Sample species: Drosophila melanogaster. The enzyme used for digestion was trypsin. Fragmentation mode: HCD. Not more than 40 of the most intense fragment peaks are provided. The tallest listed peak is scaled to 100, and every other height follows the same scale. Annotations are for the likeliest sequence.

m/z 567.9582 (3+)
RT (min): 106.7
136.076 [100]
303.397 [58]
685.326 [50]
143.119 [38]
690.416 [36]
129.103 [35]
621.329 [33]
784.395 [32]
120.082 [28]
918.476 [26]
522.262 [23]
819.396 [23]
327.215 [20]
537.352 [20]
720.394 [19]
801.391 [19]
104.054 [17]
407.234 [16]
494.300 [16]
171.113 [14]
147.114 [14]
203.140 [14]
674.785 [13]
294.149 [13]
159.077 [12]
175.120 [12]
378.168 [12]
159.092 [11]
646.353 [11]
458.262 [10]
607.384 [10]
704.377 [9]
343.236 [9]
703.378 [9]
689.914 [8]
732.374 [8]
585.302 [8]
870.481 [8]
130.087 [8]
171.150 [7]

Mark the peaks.
mz,ion
147.114,y1
294.149,y2
407.234,y3
522.262,y4
685.326,y5
784.395,y6
171.113,b2
585.302,b6
732.374,b7
819.396,b8
918.476,b9
129.103,y1-H2O
130.087,y1-NH3
343.236,y3-CH4SO
458.262,y4-CH4SO
621.329,y5-CH4SO
720.394,y6-CH4SO
801.391,b8-H2O
143.119,a2
704.377,a7
378.168,internal VYD
104.054,imm. M
120.082,imm. F
136.076,imm. Y

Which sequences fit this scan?
GLGNKDFSVVYDLM(+15.99)K
Assignment confidence: 99%
Not ruled out: -

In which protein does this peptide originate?
3-hydroxyisobutyrate dehydrogenase, mitochondrial (Hibadh, Q9V8M5), residues 304 to 318 (other genes whose proteins hold it: 1).

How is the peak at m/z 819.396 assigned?
That peak, m/z 819.396, is b8: the first 8 residues (GLGNKDFS), charge 1+.